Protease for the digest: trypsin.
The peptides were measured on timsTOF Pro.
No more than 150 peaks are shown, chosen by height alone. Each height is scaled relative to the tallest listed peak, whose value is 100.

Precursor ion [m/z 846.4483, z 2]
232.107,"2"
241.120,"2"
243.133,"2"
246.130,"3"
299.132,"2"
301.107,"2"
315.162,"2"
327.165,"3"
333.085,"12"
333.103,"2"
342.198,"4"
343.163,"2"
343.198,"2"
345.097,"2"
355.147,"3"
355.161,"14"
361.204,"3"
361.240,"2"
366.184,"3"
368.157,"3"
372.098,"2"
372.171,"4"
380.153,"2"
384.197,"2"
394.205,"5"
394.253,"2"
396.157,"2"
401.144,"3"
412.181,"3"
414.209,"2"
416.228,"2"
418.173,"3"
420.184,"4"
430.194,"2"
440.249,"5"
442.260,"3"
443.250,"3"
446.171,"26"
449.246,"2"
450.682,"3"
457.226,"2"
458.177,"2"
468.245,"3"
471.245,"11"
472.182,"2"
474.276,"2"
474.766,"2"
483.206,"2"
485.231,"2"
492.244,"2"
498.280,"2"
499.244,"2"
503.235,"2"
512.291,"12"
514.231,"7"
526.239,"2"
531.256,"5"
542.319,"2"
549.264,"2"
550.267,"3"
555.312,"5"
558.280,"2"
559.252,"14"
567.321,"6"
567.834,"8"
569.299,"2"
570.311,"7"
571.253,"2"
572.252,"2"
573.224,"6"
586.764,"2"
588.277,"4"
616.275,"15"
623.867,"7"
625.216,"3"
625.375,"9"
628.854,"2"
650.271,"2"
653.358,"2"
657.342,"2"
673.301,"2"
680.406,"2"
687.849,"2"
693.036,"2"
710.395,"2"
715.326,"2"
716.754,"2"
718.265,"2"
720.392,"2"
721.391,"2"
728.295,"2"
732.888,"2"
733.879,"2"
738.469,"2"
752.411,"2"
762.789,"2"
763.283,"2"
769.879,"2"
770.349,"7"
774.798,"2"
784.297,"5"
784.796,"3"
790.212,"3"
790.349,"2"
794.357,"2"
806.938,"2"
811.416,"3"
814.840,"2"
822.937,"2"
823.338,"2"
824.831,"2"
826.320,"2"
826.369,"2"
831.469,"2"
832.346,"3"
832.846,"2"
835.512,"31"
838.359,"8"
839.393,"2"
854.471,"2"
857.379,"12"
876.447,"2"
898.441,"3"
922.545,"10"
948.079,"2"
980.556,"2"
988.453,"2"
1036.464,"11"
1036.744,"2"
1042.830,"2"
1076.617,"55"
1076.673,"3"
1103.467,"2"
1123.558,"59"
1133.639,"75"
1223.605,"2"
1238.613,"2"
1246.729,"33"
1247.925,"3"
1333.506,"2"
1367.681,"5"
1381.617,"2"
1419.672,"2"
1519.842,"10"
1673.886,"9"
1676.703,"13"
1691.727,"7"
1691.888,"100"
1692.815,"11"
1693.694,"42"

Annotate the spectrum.
512.291	y4
625.375	y5 +L
835.512	y7 +PI
922.545	y8 +S
1076.617	y10 +PG
1133.639	y11 +G
567.321	y11(2+)
1246.729	y12 +L
623.867	y12(2+)
680.406	y13(2+) +I
1519.842	y14 +C(+57.02)
333.085	b3 +GDC(+57.02)
446.171	b4 +I
559.252	b5 +L
616.275	b6 +G
770.349	b8 +PG
857.379	b9 +S
418.173	a4
531.256	a5
588.277	a6
1691.888	precursor
299.132	int. GPGS

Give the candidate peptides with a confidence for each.
GDC(+57.02)ILGPGSPILSLHR
Conf.: very strong
Likely co-fragmented peptide: VEIEVPQSC(+57.02)SYILR, 2+, precursor 846.93. Ions: b3 342.198, b4 471.245, b5 570.311, y6 811.416, y7 898.441, y9 1123.558